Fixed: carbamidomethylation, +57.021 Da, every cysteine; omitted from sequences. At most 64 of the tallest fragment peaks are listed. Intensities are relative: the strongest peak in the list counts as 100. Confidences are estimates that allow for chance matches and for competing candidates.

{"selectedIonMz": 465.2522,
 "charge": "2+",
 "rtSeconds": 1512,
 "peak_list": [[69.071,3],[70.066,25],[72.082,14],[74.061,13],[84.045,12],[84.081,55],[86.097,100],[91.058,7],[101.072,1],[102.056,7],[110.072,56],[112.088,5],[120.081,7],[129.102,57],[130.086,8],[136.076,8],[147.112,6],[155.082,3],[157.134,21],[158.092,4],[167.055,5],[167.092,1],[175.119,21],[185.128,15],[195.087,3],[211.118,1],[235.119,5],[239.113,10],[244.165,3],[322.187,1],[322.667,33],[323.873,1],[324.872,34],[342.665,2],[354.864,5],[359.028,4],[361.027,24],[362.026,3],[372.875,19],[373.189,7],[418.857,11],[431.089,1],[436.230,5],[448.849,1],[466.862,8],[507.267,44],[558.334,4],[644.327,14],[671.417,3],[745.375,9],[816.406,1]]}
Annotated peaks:
y1: 175.119
y2: 322.187
y3: 436.230
y4: 507.267
y5: 644.327
y5^2: 322.667
y6: 745.375
y6^2: 373.189
y7: 816.406
b2: 185.128
y1-17: 158.092
a2: 157.134
TH-28 internal: 211.118
TH internal: 239.113
immonium T: 74.061
immonium L/I: 86.097
immonium H: 110.072
immonium R-17: 112.088
immonium F: 120.081
Call: LATHANFR 99%
Modified residues: none
Mass error: +2.1 ppm
Bond coverage: 7 of 7
Neutral mass: 928.490 Da
Residues the ladder does not order: none

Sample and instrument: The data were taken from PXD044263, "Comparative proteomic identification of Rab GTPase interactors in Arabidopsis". The analysed material came from Arabidopsis thaliana. Recorded for this sample: strain: Col-0; material: roots; treatment: naphthyl acetic acid; dose: 5 µM; time: 3 days after treatment (17 days growth); medium: 0.3x Murashige and Skoog, 1% sucrose, liquid; extract: anti-GFP co-immunoprecipitation of crosslinked microsomes. The proteins had been digested by trypsin. The mass spectrometer was Q Exactive.